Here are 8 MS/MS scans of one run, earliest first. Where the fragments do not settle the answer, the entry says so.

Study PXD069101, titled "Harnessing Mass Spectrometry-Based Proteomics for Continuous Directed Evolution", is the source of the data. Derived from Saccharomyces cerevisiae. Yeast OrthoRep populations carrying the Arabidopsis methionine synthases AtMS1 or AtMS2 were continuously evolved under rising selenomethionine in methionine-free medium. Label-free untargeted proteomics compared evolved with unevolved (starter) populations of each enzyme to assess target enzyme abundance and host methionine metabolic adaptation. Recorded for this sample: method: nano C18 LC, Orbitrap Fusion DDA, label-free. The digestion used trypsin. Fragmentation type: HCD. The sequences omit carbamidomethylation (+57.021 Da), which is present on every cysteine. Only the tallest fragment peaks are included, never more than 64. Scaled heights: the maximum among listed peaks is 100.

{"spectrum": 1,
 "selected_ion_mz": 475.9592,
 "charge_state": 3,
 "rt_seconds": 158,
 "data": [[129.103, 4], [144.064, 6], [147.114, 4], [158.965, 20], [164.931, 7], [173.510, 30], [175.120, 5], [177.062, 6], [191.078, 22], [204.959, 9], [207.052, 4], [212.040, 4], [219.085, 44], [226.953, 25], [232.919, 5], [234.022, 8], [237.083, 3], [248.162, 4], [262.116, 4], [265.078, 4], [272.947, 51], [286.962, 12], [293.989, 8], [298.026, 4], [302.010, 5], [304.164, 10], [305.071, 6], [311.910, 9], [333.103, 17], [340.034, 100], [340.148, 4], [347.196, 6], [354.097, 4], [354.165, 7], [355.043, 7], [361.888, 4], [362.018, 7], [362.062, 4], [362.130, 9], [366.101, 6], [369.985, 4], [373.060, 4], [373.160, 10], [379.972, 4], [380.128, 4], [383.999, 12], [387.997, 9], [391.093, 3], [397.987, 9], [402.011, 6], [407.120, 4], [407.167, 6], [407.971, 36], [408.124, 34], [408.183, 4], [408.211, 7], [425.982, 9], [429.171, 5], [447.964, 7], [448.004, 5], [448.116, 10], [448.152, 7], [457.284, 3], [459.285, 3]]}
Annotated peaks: nothing assigned
Best match: none found

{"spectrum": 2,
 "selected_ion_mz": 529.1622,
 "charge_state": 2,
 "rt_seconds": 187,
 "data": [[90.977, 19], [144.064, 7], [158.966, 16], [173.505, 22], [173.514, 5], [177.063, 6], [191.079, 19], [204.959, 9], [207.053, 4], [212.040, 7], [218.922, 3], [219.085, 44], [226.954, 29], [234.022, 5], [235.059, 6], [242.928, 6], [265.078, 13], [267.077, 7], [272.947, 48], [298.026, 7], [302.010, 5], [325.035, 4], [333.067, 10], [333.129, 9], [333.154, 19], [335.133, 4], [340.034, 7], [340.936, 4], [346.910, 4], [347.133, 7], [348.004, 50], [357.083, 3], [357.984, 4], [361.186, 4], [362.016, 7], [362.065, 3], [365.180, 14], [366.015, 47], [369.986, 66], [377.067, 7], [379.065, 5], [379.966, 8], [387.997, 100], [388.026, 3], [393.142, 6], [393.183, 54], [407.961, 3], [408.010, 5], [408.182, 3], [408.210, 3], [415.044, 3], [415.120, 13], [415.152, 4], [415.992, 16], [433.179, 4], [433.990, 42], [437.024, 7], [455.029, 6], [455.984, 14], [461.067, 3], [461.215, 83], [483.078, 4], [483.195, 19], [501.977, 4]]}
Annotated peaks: nothing assigned
Best match: no reliable match

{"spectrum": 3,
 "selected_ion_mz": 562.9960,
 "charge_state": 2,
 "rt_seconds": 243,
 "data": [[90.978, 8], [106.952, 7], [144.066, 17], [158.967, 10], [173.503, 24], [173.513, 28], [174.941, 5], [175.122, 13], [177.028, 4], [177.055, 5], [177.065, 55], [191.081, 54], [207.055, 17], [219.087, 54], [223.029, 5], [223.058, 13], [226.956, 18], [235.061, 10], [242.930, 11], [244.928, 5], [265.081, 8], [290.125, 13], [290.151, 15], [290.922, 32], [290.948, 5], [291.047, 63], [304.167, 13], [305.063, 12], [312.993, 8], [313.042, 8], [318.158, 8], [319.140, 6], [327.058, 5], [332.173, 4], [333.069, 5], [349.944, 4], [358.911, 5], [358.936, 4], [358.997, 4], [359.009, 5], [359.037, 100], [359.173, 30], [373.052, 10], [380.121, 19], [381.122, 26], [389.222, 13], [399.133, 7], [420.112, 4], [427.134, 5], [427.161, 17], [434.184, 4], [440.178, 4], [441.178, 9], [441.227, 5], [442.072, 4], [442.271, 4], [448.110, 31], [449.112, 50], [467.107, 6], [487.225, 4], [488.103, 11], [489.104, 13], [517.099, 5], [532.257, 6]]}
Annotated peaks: nothing assigned
Best match: none found

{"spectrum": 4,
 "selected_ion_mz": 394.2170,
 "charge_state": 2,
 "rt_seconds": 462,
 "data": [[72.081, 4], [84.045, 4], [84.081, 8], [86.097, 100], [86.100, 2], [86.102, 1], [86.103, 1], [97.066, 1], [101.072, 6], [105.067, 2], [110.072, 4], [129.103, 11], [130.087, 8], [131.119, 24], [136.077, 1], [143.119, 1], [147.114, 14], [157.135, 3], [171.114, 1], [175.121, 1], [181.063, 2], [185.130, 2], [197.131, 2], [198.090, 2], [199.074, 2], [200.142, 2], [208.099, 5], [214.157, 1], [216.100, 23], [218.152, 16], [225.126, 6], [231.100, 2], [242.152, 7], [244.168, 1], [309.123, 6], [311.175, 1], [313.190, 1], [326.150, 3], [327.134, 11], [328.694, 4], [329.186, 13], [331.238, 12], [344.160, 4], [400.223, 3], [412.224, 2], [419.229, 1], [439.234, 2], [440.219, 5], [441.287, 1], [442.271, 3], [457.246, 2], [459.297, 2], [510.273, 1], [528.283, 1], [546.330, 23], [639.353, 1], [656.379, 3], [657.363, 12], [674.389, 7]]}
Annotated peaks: nothing assigned
Best match: unassigned

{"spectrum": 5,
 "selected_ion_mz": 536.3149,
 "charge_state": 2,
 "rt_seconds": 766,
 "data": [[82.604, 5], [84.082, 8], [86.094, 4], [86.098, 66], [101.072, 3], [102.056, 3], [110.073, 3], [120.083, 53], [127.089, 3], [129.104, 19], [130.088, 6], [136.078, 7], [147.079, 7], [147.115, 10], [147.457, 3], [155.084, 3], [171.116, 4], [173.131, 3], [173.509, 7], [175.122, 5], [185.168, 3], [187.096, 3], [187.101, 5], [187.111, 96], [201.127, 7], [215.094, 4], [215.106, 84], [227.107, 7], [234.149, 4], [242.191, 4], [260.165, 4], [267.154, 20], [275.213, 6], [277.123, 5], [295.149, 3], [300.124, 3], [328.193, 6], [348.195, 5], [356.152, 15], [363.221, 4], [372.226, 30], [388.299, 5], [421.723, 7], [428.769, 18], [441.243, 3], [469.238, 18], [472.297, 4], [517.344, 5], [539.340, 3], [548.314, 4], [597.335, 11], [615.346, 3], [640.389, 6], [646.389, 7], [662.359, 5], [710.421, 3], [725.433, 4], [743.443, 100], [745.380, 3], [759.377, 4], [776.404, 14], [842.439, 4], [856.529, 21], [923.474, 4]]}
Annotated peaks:
84.082	K-17 immonium
86.098	L/I immonium
102.056	E immonium
129.104	y1-18
130.088	y1-17
147.115	y1
187.111	a2
215.106	b2
227.107	internal PE
242.191	internal LK
275.213	y2
328.193	b3
356.152	internal PEE
363.221	y6-18(2+)
372.226	y6(2+)
388.299	y3
428.769	y7(2+)
469.238	internal LPEE
517.344	y4
597.335	internal PEELK
646.389	y5
725.433	y6-18
743.443	y6
856.529	y7
Best match: DVLPEELKK via the M+1 peak [90%]

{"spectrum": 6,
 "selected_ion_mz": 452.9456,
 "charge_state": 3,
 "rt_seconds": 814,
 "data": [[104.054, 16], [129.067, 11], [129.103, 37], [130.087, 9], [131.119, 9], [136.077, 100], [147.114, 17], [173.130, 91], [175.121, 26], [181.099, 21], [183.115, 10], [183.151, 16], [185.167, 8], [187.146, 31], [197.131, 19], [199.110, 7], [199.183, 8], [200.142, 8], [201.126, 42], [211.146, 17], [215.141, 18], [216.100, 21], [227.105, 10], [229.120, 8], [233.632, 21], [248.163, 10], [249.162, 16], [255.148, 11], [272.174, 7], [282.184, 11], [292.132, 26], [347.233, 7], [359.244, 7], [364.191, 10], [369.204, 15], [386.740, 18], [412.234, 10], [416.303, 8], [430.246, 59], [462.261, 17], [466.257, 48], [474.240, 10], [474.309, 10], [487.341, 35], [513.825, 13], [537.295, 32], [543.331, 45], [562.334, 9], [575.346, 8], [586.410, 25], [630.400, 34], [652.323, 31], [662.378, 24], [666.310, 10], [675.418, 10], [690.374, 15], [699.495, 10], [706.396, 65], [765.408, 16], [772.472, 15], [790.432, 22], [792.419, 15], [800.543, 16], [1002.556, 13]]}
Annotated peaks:
129.103	y1-18
130.087	y1-17
147.114	y1
199.183	a2
248.163	y2
792.419	y7
1002.556	y9
Best match: ILKPISTENLTK [90%]

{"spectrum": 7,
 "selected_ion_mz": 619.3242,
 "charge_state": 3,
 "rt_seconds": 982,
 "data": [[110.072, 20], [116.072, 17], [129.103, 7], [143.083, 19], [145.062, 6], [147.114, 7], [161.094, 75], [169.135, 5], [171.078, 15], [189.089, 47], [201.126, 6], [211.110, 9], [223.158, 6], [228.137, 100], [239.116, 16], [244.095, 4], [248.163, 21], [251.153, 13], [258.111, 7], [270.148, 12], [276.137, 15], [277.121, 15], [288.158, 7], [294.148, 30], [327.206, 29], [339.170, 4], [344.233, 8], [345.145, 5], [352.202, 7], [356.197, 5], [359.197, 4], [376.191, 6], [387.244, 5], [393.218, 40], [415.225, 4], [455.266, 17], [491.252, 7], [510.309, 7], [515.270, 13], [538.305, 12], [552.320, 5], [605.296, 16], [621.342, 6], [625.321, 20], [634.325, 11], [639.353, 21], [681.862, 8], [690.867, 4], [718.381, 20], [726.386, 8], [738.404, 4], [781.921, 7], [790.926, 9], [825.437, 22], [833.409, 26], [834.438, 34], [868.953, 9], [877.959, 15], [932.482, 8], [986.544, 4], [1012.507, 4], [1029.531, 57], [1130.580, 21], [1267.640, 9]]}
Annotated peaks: nothing assigned
Best match: no peptide assigned

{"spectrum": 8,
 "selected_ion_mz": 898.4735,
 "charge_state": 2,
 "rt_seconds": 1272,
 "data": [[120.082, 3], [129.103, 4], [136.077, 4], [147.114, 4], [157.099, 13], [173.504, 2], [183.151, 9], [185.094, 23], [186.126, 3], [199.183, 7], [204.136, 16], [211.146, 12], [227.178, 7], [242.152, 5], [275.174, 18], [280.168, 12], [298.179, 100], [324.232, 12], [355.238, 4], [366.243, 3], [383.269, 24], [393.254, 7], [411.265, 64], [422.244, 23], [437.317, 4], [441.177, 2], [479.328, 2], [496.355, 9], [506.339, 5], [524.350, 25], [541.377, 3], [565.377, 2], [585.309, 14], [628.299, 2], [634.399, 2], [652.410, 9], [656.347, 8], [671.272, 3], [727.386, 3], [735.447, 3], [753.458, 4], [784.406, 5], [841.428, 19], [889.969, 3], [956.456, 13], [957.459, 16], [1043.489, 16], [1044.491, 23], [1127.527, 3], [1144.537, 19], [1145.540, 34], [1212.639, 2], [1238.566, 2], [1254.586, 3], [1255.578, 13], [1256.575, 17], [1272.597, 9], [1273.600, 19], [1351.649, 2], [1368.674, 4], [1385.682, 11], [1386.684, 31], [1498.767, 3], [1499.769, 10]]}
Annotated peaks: nothing assigned
Best match: not identified